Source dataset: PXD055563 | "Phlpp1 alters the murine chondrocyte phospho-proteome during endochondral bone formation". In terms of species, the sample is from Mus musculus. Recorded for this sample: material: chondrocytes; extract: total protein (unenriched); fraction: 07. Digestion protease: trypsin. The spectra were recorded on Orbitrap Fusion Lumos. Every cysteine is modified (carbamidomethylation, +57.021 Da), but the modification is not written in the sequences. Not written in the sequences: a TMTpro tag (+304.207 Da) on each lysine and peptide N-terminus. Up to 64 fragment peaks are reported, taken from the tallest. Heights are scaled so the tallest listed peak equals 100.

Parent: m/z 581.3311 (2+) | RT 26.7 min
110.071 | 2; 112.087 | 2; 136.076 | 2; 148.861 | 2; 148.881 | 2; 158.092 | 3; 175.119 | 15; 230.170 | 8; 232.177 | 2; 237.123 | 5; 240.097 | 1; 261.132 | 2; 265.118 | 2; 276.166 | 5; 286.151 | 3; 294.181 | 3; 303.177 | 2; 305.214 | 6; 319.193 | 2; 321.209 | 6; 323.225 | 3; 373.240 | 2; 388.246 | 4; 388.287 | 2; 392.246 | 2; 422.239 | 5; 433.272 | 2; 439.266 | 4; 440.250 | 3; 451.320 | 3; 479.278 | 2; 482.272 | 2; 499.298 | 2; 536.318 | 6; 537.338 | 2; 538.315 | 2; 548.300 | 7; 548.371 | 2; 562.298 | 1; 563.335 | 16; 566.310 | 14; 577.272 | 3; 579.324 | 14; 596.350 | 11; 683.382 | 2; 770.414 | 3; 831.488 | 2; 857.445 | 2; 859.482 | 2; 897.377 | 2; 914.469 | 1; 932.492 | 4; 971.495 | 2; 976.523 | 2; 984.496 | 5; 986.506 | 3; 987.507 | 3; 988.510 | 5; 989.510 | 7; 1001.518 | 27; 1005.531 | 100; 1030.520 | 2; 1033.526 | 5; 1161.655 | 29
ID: SSSPPVQR
Confidence: confident
Calculated monoisotopic mass: 1160.6474 Da
Explained intensity: 33%
Cleavages seen: 6 of 7
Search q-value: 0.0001
Protein match: Inactive tyrosine-protein kinase transmembrane receptor ROR1 (Ror1, Q9Z139)
Residues the ladder does not order: P5-V6
Matched peaks: 112.087 is imm R-NH3, 158.092 is y1-NH3, 175.119 is y1, 286.151 is y2-NH3, 294.181 is internal PPV, 303.177 is y2, 305.214 is whole tag, 392.246 is b1, 422.239 is internal PPVQ, 479.278 is b2, 482.272 is y4-NH3, 499.298 is y4, 538.315 is a3, 548.300 is b3-H2O, 566.310 is b3, 579.324 is y5-NH3, 596.350 is y5, 683.382 is y6, 770.414 is y7, 831.488 is a6, 859.482 is b6, 1161.655 is prec